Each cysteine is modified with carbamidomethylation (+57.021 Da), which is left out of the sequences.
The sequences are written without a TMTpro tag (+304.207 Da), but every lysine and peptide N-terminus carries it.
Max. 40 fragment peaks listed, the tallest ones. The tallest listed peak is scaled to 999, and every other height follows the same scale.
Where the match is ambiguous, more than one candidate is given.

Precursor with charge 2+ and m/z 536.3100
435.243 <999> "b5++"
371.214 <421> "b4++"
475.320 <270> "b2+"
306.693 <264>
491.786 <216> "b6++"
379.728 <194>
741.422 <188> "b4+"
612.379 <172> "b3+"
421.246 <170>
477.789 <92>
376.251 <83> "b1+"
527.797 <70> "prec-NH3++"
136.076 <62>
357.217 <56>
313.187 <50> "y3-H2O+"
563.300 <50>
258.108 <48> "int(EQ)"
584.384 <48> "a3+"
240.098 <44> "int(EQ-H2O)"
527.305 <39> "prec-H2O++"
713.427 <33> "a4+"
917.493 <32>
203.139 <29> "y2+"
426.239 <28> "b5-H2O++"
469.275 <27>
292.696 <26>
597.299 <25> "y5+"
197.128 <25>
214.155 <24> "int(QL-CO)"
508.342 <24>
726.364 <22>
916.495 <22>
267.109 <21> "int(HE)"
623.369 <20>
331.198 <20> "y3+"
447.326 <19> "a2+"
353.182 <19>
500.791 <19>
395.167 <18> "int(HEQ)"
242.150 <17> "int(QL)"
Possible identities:
#1 AVHEQLA (99%)
Mods: only the fixed ones
Chemical formula: C41[13C]7H79N11[15N]2O14
Precursor mass error: +0.9 ppm
Bond coverage: 6 of 6
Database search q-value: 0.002
Precursor neutral mass: 1070.605 Da

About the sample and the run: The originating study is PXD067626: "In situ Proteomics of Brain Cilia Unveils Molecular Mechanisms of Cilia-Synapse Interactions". Sample: Mus musculus. Sample details: extract: streptavidin-enriched biotinylated proteins; fraction: fraction 1. The sample was digested using trypsin. The fragments were produced by HCD.